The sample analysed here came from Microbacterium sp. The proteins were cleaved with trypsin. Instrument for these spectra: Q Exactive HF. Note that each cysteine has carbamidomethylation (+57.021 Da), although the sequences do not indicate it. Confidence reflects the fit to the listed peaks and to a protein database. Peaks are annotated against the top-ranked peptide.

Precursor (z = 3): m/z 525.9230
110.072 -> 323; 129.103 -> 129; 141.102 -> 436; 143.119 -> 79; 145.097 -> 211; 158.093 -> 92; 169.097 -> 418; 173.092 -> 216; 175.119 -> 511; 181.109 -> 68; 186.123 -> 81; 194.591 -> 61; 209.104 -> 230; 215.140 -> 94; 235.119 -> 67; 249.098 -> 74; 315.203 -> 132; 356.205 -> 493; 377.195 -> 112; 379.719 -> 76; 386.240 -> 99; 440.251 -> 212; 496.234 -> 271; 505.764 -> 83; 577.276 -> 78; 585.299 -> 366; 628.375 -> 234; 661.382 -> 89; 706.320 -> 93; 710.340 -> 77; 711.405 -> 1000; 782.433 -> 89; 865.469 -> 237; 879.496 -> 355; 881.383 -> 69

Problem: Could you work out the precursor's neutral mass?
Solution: Take the m/z, subtract 1.00728, multiply what remains by 3, and you get 1574.747 Da.

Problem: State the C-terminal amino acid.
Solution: R (arginine).

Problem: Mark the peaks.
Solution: 175.119 [y1 +R], 377.195 [y3 +MA], 577.276 [y5 +AE], 706.320 [y6 +E], 496.234 [y8++ +ER], 585.299 [b5], 158.093 [y1-NH3]

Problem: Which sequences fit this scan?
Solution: RLEGEEREAEMAR, 0.99
Looks chimeric with: ATPAPVEAPAK, 2+, precursor 526.29. Ions: 173.092 [b2], 315.203 [y3], 386.240 [y4], 711.405 [y7], 879.496 [y9]